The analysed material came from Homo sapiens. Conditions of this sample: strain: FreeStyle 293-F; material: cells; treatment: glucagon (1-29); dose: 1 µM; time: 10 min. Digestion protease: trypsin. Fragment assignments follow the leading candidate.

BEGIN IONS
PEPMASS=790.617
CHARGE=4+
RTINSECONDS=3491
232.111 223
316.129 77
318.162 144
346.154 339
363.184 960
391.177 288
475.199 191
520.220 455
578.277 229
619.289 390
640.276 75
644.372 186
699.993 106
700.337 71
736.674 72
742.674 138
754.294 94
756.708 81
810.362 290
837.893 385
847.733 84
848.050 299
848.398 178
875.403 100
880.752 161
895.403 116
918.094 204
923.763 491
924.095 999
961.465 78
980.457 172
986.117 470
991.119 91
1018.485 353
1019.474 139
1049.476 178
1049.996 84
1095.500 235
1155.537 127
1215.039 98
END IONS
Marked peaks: y25+++ isotope 924.095, a2 363.184, y25+++ 923.763, b3 520.220, b4 619.289, y15++ 837.893, y9 1018.485, b2 391.177, y10++ 578.277, y5 644.372, y18++ 980.457, y24+++ 880.752, y20+++ 742.674, y10 1155.537, y16++ 895.403, y23+++ 847.733, y8 961.465, int WE 316.129
Top candidate: (+57.02)-FWEVISDEHGIDPTGTYHGDSDLQLDR - 0.40 / none of these - 0.60